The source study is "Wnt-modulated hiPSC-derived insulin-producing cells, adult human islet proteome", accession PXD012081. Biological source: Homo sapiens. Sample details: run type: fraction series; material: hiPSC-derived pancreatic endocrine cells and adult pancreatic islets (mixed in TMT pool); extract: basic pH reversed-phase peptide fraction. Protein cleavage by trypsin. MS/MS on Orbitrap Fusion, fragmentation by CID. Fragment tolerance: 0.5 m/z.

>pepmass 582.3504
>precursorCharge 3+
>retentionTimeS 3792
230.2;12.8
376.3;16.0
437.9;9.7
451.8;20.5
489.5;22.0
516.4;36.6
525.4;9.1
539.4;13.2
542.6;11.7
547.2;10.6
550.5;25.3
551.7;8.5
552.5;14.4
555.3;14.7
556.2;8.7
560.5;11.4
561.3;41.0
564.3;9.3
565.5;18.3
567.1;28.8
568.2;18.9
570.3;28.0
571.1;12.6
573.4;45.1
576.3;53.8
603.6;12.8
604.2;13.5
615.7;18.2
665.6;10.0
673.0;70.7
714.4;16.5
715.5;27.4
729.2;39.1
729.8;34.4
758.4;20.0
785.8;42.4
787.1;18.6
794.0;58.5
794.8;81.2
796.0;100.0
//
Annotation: [(714.4, "y_6"), (665.6, "y_9²⁺"), (451.8, "b_4²⁺"), (516.4, "b_5²⁺"), (615.7, "b_7²⁺"), (673.0, "b_8²⁺"), (729.2, "b_9²⁺"), (785.8, "b_10²⁺"), (576.3, "p-H2O³⁺")]
Top candidate: [TMT6plex]-SVK[TMT6plex]EEAQNLIR [confident, 99%]
Mods: a TMT 6/10/11-plex tag on the N-terminus and a TMT 6/10/11-plex tag on K3; Precursor mass error: +2.6 ppm; Protein: ATP-dependent DNA helicase Q5 (RECQL5, O94762); Protein positions: 958-968; Neutral mass: 1744.029 Da